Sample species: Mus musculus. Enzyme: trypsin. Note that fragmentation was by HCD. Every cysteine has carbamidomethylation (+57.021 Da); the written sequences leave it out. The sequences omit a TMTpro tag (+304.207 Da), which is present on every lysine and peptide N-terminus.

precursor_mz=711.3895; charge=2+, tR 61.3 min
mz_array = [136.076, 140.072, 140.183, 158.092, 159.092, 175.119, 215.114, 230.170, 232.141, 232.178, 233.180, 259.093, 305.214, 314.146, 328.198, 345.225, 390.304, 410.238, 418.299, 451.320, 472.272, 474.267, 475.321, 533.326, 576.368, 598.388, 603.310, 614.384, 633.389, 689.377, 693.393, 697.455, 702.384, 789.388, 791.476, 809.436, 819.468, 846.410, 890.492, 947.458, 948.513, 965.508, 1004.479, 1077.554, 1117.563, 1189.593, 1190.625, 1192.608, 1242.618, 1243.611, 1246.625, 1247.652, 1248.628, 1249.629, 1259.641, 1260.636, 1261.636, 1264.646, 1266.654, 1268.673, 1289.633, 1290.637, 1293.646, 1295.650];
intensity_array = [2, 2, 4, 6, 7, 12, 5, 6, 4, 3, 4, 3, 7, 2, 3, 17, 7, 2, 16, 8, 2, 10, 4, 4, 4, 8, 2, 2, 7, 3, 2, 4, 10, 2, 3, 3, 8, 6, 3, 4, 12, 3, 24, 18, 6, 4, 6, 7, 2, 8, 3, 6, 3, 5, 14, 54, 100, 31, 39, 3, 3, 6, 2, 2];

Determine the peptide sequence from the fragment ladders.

The precursor, m/z 711.3895 with charge state 2+, has neutral mass 1420.764 Da.

y ions: C-terminus first, starting mass water plus a proton (19.018):
y1 175.119: +156.101 = R
y2 232.141: +57.022 = G
y3 345.225: +113.084 = L/I
y4 474.267: +129.042 = E
y5 603.310: +129.043 = E
y6 789.388: +186.078 = W
y7 846.410: +57.022 = G
y8 947.458: +101.048 = T
y9 1004.479: +57.021 = G
Intact peptide (MH+) less the final y ion: 417.29 = L/I with the terminal +304.21

With a proton (1.007) as the starting point, the b ladder from the N-terminus reads:
b1 418.299: +417.292 = L/I with the terminal +304.21
b2 475.321: +57.022 = G
b3 576.368: +101.047 = T
b4 633.389: +57.021 = G
b5 819.468: +186.079 = W
b6 948.513: +129.045 = E
b7 1077.554: +129.041 = E
b9 1247.652: +170.098 = tentatively A + V, or G + L/I, order unknown
What is left from the last b ion to MH+ less water: 156.11 = R

The matched sequence, LGTGWEELGR, has a theoretical mass of 1420.764 Da. The steps do not tell L from I, so the letters chosen there are not shown by the ladders.

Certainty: near certain, 99%
Fragment annotation: y1 175.119; y2 232.141; y3 345.225; y4 474.267; y5 603.310; y6 789.388; y7 846.410; y8 947.458; y9 1004.479; b1 418.299; b2 475.321; b3 576.368; b4 633.389; b5 819.468; b6 948.513; b7 1077.554; b9 1247.652; y1-NH3 158.092; y2-NH3 215.114; y3-NH3 328.198; a1 390.304; a5 791.476; p-H2O 2+ 702.384; imm(W) 159.092; whole tag 305.214